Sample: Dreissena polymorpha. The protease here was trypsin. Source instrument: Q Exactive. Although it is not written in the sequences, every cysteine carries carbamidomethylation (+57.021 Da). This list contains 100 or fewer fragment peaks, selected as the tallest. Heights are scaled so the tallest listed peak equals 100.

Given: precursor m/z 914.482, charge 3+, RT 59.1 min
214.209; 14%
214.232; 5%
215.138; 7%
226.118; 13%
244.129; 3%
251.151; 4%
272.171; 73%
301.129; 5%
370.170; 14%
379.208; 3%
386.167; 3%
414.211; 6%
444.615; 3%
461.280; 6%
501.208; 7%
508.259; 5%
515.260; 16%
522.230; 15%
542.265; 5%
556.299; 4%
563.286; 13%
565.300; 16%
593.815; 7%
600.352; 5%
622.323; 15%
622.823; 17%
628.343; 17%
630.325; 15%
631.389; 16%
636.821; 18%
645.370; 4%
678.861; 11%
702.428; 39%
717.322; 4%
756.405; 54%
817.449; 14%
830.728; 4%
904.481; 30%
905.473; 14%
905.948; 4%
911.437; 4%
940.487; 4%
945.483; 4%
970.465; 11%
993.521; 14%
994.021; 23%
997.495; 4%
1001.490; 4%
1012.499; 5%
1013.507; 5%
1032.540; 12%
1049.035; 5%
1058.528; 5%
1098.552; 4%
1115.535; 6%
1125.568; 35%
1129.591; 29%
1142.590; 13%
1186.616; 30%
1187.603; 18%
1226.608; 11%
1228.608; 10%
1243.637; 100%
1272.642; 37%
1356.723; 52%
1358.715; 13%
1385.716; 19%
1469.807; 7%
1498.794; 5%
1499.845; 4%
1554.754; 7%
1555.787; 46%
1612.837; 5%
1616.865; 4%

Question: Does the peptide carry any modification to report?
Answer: None.

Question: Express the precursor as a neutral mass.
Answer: Neutral mass: 2740.424 Da; formula: (m/z − 1.00728) × 3.

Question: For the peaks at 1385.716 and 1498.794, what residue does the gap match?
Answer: That is a gap of 113.078, so it matches leucine or isoleucine (L/I) (residue mass 113.084).

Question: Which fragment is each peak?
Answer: 461.280 [y4], 631.389 [y6 +GL], 702.428 [y7 +A], 817.449 [y8 +D], 904.481 [y9 +S], 1032.540 [y10 +Q], 1129.591 [y11 +P], 565.300 [y11 2+], 1186.616 [y12 +G], 593.815 [y12 2+], 1243.637 [y13 +G], 622.323 [y13 2+], 1356.723 [y14 +I], 678.861 [y14 2+], 1469.807 [y15 +I], 1616.865 [y16 +F], 993.521 [y20 2+], 215.138 [b2 +TI], 515.260 [b4 +YH], 628.343 [b5 +L], 756.405 [b6 +Q], 940.487 [b8 +PS], 997.495 [b9 +G], 1125.568 [b10 +Q], 563.286 [b10 2+], 1272.642 [b11 +F], 636.821 [b11 2+], 1385.716 [b12 +I], 1498.794 [b13 +I], 1612.837 [b15 +GG], 508.259 [y10-NH3 2+], 556.299 [y11-H2O 2+], 1226.608 [y13-NH3], 1049.035 [y21-NH3 2+], 600.352 [a5], 226.118 [int. QP], 251.151 [int. HL], 301.129 [int. YH], 370.170 [int. QPSG], 379.208 [int. HLQ], 414.211 [int. IYH], 630.325 [int. PSGQFI], 622.823 [y13 2+ M+1], 994.021 [y20 2+ M+1]

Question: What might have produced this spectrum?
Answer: {"TIYHLQPSGQFIIGGPQSDAGLTGRK": 0.99}

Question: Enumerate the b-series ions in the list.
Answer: b2, b4, b5, b6, b8, b9, b10, b11, b12, b13 and b15.

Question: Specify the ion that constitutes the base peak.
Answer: You are looking at y13 at m/z 1243.637, which corresponds to the last 13 residues (GGPQSDAGLTGRK), charge 1+.

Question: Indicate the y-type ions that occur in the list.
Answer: y4, y6, y7, y8, y9, y10, y11, y12, y13, y14, y15, y16 and y20.